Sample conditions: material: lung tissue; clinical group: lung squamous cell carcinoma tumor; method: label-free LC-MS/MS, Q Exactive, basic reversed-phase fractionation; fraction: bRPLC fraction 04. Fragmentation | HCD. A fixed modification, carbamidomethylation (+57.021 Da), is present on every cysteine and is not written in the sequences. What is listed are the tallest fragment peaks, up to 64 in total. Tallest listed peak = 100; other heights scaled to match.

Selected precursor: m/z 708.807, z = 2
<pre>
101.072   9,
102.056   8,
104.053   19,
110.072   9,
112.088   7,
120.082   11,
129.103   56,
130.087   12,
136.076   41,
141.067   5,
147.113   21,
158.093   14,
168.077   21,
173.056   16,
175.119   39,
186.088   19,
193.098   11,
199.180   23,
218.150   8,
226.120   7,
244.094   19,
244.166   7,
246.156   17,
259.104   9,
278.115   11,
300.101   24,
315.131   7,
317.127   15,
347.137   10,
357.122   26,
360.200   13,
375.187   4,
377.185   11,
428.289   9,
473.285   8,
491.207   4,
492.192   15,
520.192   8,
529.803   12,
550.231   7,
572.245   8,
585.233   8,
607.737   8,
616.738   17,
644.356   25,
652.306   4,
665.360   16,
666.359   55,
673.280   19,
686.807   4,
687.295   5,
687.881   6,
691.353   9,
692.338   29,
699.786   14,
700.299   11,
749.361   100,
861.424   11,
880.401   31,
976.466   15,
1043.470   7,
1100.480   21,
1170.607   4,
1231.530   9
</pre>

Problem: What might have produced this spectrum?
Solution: QGMGYMPSASMTR (0.99)

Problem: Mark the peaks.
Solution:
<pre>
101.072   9 a1+,
102.056   8 ?,
104.053   19 immonium M,
110.072   9 ?,
112.088   7 immonium R-NH3,
120.082   11 ?,
129.103   56 ?,
130.087   12 ?,
136.076   41 immonium Y,
141.067   5 ?,
147.113   21 ?,
158.093   14 a2+,
168.077   21 b2-H2O+,
173.056   16 ?,
175.119   39 y1+,
186.088   19 b2+,
193.098   11 ?,
199.180   23 ?,
218.150   8 ?,
226.120   7 ?,
244.094   19 ?,
244.166   7 ?,
246.156   17 ?,
259.104   9 ?,
278.115   11 ?,
300.101   24 b3-NH3+,
315.131   7 ?,
317.127   15 b3+,
347.137   10 ?,
357.122   26 b4-NH3+,
360.200   13 ?,
375.187   4 y7++,
377.185   11 ?,
428.289   9 ?,
473.285   8 ?,
491.207   4 ?,
492.192   15 ?,
520.192   8 b5-NH3+,
529.803   12 ?,
550.231   7 ?,
572.245   8 ?,
585.233   8 ?,
607.737   8 ?,
616.738   17 ?,
644.356   25 ?,
652.306   4 y6+,
665.360   16 ?,
666.359   55 ?,
673.280   19 ?,
686.807   4 ?,
687.295   5 ?,
687.881   6 ?,
691.353   9 ?,
692.338   29 ?,
699.786   14 ?,
700.299   11 parent-NH3++,
749.361   100 y7+,
861.424   11 ?,
880.401   31 y8+,
976.466   15 ?,
1043.470   7 y9+,
1100.480   21 y10+,
1170.607   4 ?,
1231.530   9 y11+
</pre>